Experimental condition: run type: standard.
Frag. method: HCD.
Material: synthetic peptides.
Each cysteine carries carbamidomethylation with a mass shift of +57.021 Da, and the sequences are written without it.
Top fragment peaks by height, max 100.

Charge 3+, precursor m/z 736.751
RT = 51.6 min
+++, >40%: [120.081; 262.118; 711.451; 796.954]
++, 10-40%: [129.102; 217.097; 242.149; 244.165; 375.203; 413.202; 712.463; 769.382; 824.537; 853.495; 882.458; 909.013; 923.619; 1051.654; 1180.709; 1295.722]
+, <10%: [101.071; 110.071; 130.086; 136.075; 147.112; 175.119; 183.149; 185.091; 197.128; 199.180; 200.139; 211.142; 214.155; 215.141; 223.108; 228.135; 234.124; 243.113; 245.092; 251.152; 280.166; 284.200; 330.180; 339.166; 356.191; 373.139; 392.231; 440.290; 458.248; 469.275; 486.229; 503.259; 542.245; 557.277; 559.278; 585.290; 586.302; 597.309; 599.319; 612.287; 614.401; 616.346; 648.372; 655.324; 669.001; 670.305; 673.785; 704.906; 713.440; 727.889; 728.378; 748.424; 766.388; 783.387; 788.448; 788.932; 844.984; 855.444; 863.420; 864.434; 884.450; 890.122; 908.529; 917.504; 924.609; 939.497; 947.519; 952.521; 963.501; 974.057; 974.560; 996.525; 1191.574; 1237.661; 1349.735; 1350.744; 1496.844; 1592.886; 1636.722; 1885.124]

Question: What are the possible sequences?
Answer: FNLQLPSLDEQVIPTRLPK, probability 0.99

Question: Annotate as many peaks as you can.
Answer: 101.071 -> immonium Q; 120.081 -> immonium F; 129.102 -> y1-H2O; 130.086 -> y1-NH3; 147.112 -> y1; 183.149 -> int. LP-CO; 185.091 -> int. PS; 200.139 -> int. NL-CO; 211.142 -> int. LP; 214.155 -> int. LQ-CO; 228.135 -> int. NL; 234.124 -> a2; 242.149 -> int. LQ; 244.165 -> y2; 245.092 -> b2-NH3; 262.118 -> b2; 356.191 -> int. NLQ; 375.203 -> b3; 413.202 -> int. PSLD; 469.275 -> int. NLQL; 486.229 -> b4-NH3; 503.259 -> b4; 542.245 -> int. PSLDE; 599.319 -> b5-NH3; 614.401 -> y5; 616.346 -> b5; 648.372 -> y11^2+; 670.305 -> int. PSLDEQ; 704.906 -> y12^2+; 711.451 -> y6; 748.424 -> y13^2+; 788.448 -> y14-NH3^2+; 796.954 -> y14^2+; 824.537 -> y7; 844.984 -> y15-NH3^2+; 853.495 -> y15^2+; 908.529 -> y16-H2O^2+; 909.013 -> y16-NH3^2+; 917.504 -> b16-H2O^2+; 923.619 -> y8; 974.057 -> y17^2+; 974.560 -> y17^2+ isotope; 1051.654 -> y9; 1180.709 -> y10; 1295.722 -> y11; 1592.886 -> y14